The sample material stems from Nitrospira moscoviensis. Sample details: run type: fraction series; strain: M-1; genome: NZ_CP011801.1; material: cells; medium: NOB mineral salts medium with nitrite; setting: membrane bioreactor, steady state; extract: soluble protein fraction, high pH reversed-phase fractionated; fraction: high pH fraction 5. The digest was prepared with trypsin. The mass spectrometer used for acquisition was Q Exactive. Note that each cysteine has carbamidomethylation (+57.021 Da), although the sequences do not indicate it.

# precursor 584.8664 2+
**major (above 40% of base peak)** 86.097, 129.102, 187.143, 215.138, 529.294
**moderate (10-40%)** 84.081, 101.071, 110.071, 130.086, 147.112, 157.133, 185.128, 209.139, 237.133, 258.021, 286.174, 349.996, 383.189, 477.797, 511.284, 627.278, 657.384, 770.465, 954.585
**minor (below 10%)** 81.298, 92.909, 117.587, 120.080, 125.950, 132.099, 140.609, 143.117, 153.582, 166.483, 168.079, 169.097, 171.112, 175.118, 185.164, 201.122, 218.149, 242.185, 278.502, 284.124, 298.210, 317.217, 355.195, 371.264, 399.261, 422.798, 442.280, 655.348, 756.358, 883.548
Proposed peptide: TLAIIKPDAVK - almost certain
Monoisotopic mass: 1167.7227 Da | Mass error: -3.8 ppm | Intensity explained: 73% | Bond coverage: 7 of 10 | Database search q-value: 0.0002 | Measured neutral mass: 1167.718 Da
Ion assignments: 84.081 is immonium K-17, 86.097 is immonium L/I, 129.102 is y1-18, 130.086 is y1-17, 143.117 is internal AV-28, 147.112 is y1, 157.133 is internal LA-28, 171.112 is internal AV, 185.128 is internal LA, 187.143 is a2, 215.138 is b2, 242.185 is internal IK, 284.124 is internal PDA, 286.174 is b3, 298.210 is internal LAI, 317.217 is y3, 371.264 is a4, 383.189 is internal PDAV, 399.261 is b4, 442.280 is y8^2, 477.797 is y9^2, 511.284 is y5-18, 529.294 is y5, 657.384 is y6, 770.465 is y7, 883.548 is y8, 954.585 is y9